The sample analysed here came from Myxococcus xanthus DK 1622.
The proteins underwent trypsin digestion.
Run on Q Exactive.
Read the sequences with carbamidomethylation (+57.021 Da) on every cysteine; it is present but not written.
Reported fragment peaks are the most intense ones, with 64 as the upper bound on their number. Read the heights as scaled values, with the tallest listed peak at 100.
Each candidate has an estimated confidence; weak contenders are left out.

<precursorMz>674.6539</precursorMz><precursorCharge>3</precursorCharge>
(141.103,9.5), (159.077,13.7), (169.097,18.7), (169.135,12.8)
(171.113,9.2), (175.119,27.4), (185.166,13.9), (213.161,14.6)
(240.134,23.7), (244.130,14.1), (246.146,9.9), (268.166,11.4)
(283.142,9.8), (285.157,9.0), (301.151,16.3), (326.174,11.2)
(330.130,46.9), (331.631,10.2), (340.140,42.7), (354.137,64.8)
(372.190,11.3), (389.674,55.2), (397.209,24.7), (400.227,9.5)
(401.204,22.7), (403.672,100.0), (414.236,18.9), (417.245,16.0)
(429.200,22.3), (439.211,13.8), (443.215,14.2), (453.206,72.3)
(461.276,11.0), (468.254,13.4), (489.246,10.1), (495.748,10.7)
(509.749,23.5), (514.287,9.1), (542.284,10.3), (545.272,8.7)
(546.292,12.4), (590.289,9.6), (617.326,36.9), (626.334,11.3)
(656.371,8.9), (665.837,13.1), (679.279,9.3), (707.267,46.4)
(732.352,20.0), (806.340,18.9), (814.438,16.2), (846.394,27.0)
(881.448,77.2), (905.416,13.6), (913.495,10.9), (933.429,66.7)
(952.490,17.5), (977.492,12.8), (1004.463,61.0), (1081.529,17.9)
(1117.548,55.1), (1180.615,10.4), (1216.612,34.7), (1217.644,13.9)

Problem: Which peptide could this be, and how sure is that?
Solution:
1. GTHCNHVVLASNDAELER, 0.99

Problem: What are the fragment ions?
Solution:
175.119  y1
417.245  y3
546.292  y4
617.326  y5
732.352  y6
846.394  y7
933.429  y8
1004.463  y9
1117.548  y10
1216.612  y11
159.077  b2
707.267  b6
354.137  b6^2
806.340  b7
403.672  b7^2
453.206  b8^2
509.749  b9^2
545.272  b10^2
185.166  int VL-CO
213.161  int VL
429.200  int DAEL
443.215  int AELE